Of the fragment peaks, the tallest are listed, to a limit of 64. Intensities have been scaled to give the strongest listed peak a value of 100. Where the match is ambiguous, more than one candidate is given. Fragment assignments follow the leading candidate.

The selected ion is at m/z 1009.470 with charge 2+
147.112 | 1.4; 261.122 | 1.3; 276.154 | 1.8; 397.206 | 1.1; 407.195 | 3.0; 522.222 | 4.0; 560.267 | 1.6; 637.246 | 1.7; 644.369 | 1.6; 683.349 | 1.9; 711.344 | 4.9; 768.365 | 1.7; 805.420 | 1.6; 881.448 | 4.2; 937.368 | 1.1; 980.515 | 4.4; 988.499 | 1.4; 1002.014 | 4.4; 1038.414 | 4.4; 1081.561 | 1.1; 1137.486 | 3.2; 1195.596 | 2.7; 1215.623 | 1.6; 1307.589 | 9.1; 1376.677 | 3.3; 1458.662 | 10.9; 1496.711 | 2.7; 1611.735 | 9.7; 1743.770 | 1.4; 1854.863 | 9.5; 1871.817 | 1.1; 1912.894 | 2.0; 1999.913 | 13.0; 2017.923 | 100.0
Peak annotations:
mz,ion
147.112,y1
276.154,y2
407.195,y3
522.222,y4
637.246,y5
937.368,y7
1038.414,y8
1458.662,y12
1854.863,y15
261.122,b2
560.267,b4
980.515,b8
1081.561,b9
1195.596,b10
1496.711,b12
1611.735,b13
1871.817,b15
2017.923,p
397.206,int. PIE[+57.0215]
Candidate peptides:
#1 YPIE[+57.0215]HGIITNWDDMEK - favoured

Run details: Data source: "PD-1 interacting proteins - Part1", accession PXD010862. The sample was prepared from Mus musculus. Digest: trypsin. Recorded on Orbitrap Fusion Lumos. These are deconvoluted peaks, so an ion of higher charge, the precursor included, can appear at its 1+ m/z.